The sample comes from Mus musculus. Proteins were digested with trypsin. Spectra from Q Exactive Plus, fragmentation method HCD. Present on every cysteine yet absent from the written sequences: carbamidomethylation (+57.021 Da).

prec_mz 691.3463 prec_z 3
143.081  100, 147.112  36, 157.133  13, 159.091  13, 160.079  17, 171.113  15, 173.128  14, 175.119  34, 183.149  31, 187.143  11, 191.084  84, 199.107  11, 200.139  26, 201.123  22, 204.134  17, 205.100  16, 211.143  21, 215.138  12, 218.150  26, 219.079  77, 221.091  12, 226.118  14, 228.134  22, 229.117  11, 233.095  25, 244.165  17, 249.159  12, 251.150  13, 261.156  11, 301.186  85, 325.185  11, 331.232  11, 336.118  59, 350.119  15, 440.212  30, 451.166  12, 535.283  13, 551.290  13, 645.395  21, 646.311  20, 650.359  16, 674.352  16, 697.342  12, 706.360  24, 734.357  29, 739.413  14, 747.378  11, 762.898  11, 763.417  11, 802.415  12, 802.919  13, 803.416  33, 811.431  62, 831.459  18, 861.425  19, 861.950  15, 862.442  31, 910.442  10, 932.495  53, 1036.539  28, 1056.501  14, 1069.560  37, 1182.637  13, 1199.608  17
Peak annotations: y1 (147.11); y2 (218.15); y3 (331.23); y6 (645.40); y8 (831.46); y9 (932.50); y10 (1069.56); y10 2+ (535.28); y11 (1182.64); y13 2+ (706.36); y14 2+ (762.90); y15 2+ (811.43); y16 2+ (861.95); b2 (219.08); b3 (350.12); b4 (451.17); y2-H2O (200.14); y2-NH3 (201.12); y15-H2O 2+ (802.42); y15-NH3 2+ (802.92); a2 (191.08); internal PIN (325.19); internal PIND (440.21)
Ranking: {"SMMTPINDLHTADSLNLAK": "high, 99%"}
Modifications: none
Molecular formula: C87H146N24O30S2
Share of listed intensity explained: 41%
Cleavages seen: 13 of 18
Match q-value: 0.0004
From protein: Beta-adducin (Add2, Q9QYB8)
Species: Mus musculus
Termini: one end was not made by the enzyme